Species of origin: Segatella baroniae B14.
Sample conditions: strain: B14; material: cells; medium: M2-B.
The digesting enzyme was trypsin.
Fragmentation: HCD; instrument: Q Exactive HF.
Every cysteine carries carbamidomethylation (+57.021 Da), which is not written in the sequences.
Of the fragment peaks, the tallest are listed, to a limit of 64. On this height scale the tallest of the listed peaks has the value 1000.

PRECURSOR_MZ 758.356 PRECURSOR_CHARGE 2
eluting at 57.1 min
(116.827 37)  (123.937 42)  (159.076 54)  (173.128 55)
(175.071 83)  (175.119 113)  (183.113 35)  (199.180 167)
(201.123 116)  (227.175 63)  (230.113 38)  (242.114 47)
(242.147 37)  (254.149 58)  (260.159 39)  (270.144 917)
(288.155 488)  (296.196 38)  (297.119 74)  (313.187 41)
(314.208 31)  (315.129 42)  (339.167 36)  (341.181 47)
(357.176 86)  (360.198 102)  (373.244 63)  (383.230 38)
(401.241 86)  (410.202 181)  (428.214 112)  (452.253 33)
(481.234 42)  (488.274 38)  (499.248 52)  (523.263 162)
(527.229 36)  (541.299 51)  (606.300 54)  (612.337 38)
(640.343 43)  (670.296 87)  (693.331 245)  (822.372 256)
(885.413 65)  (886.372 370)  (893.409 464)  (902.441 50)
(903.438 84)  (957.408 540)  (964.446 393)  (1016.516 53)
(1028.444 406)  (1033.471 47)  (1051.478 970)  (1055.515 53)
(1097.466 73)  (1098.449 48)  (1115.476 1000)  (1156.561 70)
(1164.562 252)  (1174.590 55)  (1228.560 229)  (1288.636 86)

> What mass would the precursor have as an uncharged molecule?
Applying (m/z − 1.00728) × 2 yields 1514.697 Da.

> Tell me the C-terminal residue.
Arginine [R].

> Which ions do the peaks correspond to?
175.119 y1, 360.198 y3, 523.263 y4, 670.296 y5, 886.372 y7, 957.408 y8, 1028.444 y9, 1115.476 y10, 1228.560 y11, 175.071 b2, 288.155 b3, 401.241 b4, 488.274 b5, 606.300 y5-CH4SO, 693.331 y6-CH4SO, 822.372 y7-CH4SO, 893.409 y8-CH4SO, 964.446 y9-CH4SO, 1051.478 y10-CH4SO, 1097.466 y10-H2O, 1098.449 y10-NH3, 1164.562 y11-CH4SO, 270.144 b3-H2O, 383.230 b4-H2O, 541.299 b6-H2O, 612.337 b7-H2O, 260.159 a3, 373.244 a4, 159.076 internal SA, 173.128 internal SI-CO, 183.113 internal SI-H2O, 199.180 internal II-CO, 201.123 internal SI, 227.175 internal II, 230.113 internal SAA, 296.196 internal SII-H2O, 314.208 internal SII

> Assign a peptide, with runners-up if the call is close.
SSIISAAESM[Oxidation]YANR, probability 99%

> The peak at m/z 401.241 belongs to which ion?
That's b4 at m/z 401.241, in other words the first 4 residues (SSII), charge 1+.

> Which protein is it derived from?
Peptidase, M16 family (PBR_1208, D8DZ96), residues 390 to 403.